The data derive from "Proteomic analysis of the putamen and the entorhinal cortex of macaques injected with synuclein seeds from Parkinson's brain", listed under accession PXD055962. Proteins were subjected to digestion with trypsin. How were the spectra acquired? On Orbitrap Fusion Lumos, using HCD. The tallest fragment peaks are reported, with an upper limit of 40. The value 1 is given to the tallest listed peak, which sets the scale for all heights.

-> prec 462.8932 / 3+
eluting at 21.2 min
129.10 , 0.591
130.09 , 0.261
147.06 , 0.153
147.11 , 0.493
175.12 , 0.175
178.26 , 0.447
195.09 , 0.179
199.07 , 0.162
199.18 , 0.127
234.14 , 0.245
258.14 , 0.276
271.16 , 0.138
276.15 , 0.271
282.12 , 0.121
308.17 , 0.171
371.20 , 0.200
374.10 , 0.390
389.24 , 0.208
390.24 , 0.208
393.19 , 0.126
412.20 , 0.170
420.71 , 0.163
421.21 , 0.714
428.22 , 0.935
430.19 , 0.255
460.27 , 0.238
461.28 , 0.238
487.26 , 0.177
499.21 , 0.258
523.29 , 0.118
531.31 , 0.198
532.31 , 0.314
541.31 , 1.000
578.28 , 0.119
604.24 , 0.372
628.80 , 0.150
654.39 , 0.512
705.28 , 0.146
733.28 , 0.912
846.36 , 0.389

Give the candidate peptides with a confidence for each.
KGDEC[+71.0371]ELLGHSK [strong]

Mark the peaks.
129.10 = y1-H2O; 130.09 = y1-NH3; 147.11 = y1; 195.09 = GH internal; 234.14 = y2; 271.16 = y5++; 282.12 = GHS internal; 308.17 = LGH internal; 371.20 = y3; 428.22 = y4; 430.19 = b4; 523.29 = y5-H2O; 541.31 = y5; 604.24 = b5; 654.39 = y6; 705.28 = a6; 733.28 = b6; 846.36 = b7